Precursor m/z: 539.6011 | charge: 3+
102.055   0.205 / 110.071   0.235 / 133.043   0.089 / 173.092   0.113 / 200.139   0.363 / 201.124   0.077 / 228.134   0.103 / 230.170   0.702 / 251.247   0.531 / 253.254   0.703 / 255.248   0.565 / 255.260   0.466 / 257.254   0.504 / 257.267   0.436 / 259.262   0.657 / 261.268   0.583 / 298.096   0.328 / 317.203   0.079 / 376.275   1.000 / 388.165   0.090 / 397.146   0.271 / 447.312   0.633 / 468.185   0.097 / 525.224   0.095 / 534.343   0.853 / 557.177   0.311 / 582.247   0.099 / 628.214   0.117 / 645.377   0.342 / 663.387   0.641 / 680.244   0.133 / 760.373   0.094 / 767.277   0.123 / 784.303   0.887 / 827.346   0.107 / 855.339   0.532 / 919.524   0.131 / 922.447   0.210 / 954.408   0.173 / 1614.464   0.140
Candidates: {"NIC(+57.02)HGSDAVESAK(+229.16)": "confident"}
Modified residues: carbamidomethylation on C3 and a TMT 6/10/11-plex tag on K13; Molecular formula: C63[13C]4H110N19[15N]O24S; Theoretical neutral mass: 1615.7827 Da; Mass error: -0.8 ppm; Matched intensity: 57%; Cleavages seen: 10 of 12; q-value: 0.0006; Order taken from the database: N1-I2, S6-D7
Identified fragments: [(376.275, "y1+"), (447.312, "y2+"), (534.343, "y3+"), (663.387, "y4+"), (228.134, "b2+"), (388.165, "b3+"), (525.224, "b4+"), (582.247, "b5+"), (784.303, "b7+"), (855.339, "b8+"), (954.408, "b9+"), (645.377, "y4-H2O+"), (767.277, "b7-NH3+"), (200.139, "a2+"), (827.346, "a8+"), (298.096, "int(C(+57.02)H)"), (397.146, "int(HGSD)"), (102.055, "Imm-E"), (110.071, "Imm-H"), (133.043, "Imm-C(cam)"), (230.170, "cleaved tag")]

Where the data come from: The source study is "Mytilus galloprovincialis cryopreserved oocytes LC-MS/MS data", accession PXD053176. Origin (species): Mytilus galloprovincialis. Conditions of this sample: material: oocytes; multiplexed conditions: seawater control, DMSO 1.5 M, ethylene glycol 1.5 M, each cryoprotectant with flash freezing or monitored slow freezing; fraction: 3. Proteins were proteolysed with trypsin. Source instrument: LTQ Orbitrap Elite.